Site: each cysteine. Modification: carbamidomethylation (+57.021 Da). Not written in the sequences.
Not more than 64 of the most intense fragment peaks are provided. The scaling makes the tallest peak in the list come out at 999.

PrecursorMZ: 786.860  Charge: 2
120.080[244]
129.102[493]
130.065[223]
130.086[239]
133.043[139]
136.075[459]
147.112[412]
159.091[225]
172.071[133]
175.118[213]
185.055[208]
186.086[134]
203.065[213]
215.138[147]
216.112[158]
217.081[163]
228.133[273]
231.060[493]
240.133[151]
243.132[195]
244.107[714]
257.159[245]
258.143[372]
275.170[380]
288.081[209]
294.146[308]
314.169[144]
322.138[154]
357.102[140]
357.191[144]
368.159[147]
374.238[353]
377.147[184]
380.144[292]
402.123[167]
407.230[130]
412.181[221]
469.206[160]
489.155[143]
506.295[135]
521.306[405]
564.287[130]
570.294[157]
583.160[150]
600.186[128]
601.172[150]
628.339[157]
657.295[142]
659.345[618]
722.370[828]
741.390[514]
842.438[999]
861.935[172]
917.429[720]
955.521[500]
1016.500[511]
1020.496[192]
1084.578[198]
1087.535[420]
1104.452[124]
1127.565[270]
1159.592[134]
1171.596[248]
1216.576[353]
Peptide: DDGNSEITGYFVQK
Confidence: firm
Matched intensity: 44%; Backbone bonds with an ion: 11 of 13; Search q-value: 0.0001; From protein: Myosin-binding protein C, fast-type (Mybpc2, Q5XKE0); Protein's organism: Mus musculus; Precursor neutral mass: 1571.705 Da; Residues the ladder does not order: G9-Y10
Ion assignments:
120.080[244] "imm F"
129.102[493] "y1-H2O"
130.065[223] "?"
130.086[239] "y1-NH3"
133.043[139] "?"
136.075[459] "imm Y"
147.112[412] "y1"
159.091[225] "?"
172.071[133] "?"
175.118[213] "?"
185.055[208] "?"
186.086[134] "?"
203.065[213] "a2"
215.138[147] "?"
216.112[158] "?"
217.081[163] "?"
228.133[273] "?"
231.060[493] "b2"
240.133[151] "?"
243.132[195] "?"
244.107[714] "?"
257.159[245] "y2-H2O"
258.143[372] "y2-NH3"
275.170[380] "y2"
288.081[209] "b3"
294.146[308] "?"
314.169[144] "?"
322.138[154] "TGY internal"
357.102[140] "?"
357.191[144] "?"
368.159[147] "GYF internal"
374.238[353] "y3"
377.147[184] "?"
380.144[292] "?"
402.123[167] "b4"
407.230[130] "?"
412.181[221] "?"
469.206[160] "TGYF internal"
489.155[143] "b5"
506.295[135] "?"
521.306[405] "y4"
564.287[130] "?"
570.294[157] "?"
583.160[150] "?"
600.186[128] "b6-H2O"
601.172[150] "b6-NH3"
628.339[157] "?"
657.295[142] "?"
659.345[618] "?"
722.370[828] "?"
741.390[514] "y6"
842.438[999] "y7"
861.935[172] "?"
917.429[720] "?"
955.521[500] "y8"
1016.500[511] "?"
1020.496[192] "?"
1084.578[198] "?"
1087.535[420] "?"
1104.452[124] "?"
1127.565[270] "?"
1159.592[134] "?"
1171.596[248] "y10"
1216.576[353] "?"

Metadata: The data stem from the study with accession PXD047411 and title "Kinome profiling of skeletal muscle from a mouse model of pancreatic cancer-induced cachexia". The sample under study is from Mus musculus. The study examines how pancreatic cancer-induced cachexia changes the active kinome of skeletal muscle. Mice received orthotopic pancreatic cancer cells or a sham surgery. Quadriceps muscle was collected when tumour-bearing mice showed cachexia and was profiled by kinase inhibitor bead enrichment and LC-MS/MS. Recorded for this sample: strain: C57BL/6J; material: quadriceps muscle; extract: multiplexed kinase inhibitor bead enrichment. Digest: trypsin. Setup: Q Exactive HF, HCD.